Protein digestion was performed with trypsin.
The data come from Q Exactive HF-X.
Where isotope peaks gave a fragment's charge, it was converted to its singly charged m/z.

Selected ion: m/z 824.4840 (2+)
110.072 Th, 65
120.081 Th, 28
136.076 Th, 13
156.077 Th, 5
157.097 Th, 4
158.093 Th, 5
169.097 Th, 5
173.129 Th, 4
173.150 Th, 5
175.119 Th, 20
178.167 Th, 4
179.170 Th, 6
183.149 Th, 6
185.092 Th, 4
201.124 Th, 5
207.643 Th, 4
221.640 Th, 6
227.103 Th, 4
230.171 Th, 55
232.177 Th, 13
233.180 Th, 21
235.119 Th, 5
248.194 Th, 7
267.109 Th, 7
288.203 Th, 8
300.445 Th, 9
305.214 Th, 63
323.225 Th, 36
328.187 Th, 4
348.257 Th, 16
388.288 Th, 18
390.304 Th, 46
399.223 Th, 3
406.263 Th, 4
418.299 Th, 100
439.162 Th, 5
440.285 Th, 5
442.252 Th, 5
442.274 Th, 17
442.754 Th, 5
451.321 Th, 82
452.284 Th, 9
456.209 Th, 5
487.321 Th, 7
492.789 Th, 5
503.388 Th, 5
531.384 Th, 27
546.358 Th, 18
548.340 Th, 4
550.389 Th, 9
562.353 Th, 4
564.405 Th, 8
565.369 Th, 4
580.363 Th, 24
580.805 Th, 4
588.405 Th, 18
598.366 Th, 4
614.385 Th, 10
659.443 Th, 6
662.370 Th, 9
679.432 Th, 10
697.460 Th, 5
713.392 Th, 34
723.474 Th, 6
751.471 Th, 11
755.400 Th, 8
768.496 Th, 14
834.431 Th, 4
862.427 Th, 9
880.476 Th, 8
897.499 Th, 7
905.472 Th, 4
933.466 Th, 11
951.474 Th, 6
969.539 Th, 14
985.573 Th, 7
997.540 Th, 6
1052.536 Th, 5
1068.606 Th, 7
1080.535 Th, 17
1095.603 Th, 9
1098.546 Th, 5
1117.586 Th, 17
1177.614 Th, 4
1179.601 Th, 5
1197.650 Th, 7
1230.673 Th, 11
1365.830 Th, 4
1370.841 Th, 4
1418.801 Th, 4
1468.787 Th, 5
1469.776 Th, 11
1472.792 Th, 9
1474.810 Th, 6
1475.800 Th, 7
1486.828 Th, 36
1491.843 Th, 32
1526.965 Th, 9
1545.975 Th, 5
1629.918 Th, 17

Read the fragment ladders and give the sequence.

Neutral mass 1646.953 Da (precursor m/z 824.4840, 2+).

Here is the y series, read from the C-terminus and starting from water plus a proton (19.018):
y1 451.321: +432.303 = K(+304.21)
y2 580.363: +129.042 = E
y3 679.432: +99.069 = V
y(n) 897.499: +218.067 = a gap, perhaps A + M(+15.99), or M + S
y(n) 1117.586: +220.087 = a gap, perhaps G + Y
y(n) 1230.673: +113.087 = L/I
Taking the last y ion from MH+ leaves 417.29 = L/I with the terminal +304.21

Start at 1.007 (a proton) and follow the b series from the N-terminus:
b1 418.299: +417.292 = L/I with the terminal +304.21
b2 531.384: +113.085 = L/I
b3 588.405: +57.021 = G
b4 751.471: +163.066 = Y
b(n) 969.539: +218.068 = a gap, perhaps A + M(+15.99), or M + S
b(n) 1068.606: +99.067 = V
b(n) 1197.650: +129.044 = E
(MH+ - H2O) less the final b ion: 432.30 = K(+304.21)

These singly charged ions give only part of the sequence: [+304.2071]-LLGY[gap 218.068]VEK[+304.2071]. I and L are not distinguished.

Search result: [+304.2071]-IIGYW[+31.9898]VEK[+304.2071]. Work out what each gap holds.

218.068: W[+31.9898], 218.069 by calculation
The whole peptide comes to 1646.953 Da, against 1646.953 measured.

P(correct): 0.90
Peak annotations: 136.08 -> immonium Y, 305.21 -> intact tag, 390.30 -> a(1), 418.30 -> b(1), 439.16 -> internal GYW[+31.9898], 451.32 -> y(1), 503.39 -> a(2), 531.38 -> b(2), 562.35 -> y(2)-H2O, 580.36 -> y(2), 588.41 -> b(3), 679.43 -> y(3), 723.47 -> a(4), 751.47 -> b(4), 880.48 -> y(4)-NH3, 897.50 -> y(4), 969.54 -> b(5), 1068.61 -> b(6), 1117.59 -> y(6), 1197.65 -> b(7), 1230.67 -> y(7)